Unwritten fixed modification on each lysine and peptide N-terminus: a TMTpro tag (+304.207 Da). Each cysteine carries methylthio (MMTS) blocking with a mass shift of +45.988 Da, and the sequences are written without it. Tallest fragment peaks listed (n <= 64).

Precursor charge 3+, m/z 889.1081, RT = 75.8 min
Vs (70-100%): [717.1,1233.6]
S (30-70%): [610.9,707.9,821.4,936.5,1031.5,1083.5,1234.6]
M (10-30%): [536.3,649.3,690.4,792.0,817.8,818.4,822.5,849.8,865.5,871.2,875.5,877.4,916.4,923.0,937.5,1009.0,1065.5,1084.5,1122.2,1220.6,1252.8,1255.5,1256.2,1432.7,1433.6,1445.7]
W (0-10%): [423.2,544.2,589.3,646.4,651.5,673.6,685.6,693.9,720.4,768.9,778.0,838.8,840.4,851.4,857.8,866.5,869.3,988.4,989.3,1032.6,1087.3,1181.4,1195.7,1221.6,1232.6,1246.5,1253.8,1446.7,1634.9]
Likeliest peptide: GLNTPEDSDPDHFDTAILFTR
Certainty: 99%
Chemical formula: C111[13C]7H178N28[15N]2O40
Explained intensity: 77%
Bond coverage: 16 of 20
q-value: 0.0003
Protein match: A disintegrin and metalloproteinase with thrombospondin motifs 4 (ADAMTS4, O75173)
Species: Homo sapiens
Neutral mass: 2664.302 Da
Fragment ions:
423.2 y3
536.3 y4
589.3 b3
610.9 y10(2+)
649.3 y5
690.4 b4
707.9 y12-H2O(2+)
717.1 y12(2+)
720.4 y6
768.9 y20(3+)
792.0 b12(2+)
817.8 y14(2+)
821.4 y7
822.5 y7 isotope
865.5 b13(2+)
875.5 y15(2+)
916.4 b6
923.0 b14(2+)
936.5 y8
937.5 y8 isotope
988.4 y17(2+)
1009.0 b16(2+)
1031.5 b7
1032.6 b7 isotope
1065.5 b17(2+) or y9-H2O
1083.5 y9
1084.5 y9 isotope
1122.2 b18(2+)
1195.7 b19(2+)
1220.6 y10
1221.6 y10 isotope
1233.6 b9
1234.6 b9 isotope
1246.5 b20(2+)
1432.7 y12
1433.6 y12 isotope
1445.7 b11
1446.7 b11 isotope
1634.9 y14

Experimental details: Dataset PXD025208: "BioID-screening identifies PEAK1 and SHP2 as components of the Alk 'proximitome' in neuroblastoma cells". Taxonomy: Homo sapiens. The study used BioID proximity labelling to identify proteins near the receptor tyrosine kinase ALK in neuroblastoma cells. Cells expressing inducible ALK-BirA* fusions were stimulated with ALKAL ligands with or without the ALK inhibitor lorlatinib. Biotinylated proteins were pulled down and quantified by TMT multiplexing. Streptavidin pull-down of biotinylated proteins, on-bead LysC/trypsin digestion, TMTpro 16-plex labelling, high-pH reversed-phase fractionation into 5 fractions; nanoLC C18 on Orbitrap Fusion Lumos, SPS-MS3 reporter quantitation. Digestion protease: trypsin. Acquisition details: instrument Orbitrap Fusion Lumos, fragmentation CID. Fragments were measured at unit resolution, so match them within 0.5 m/z.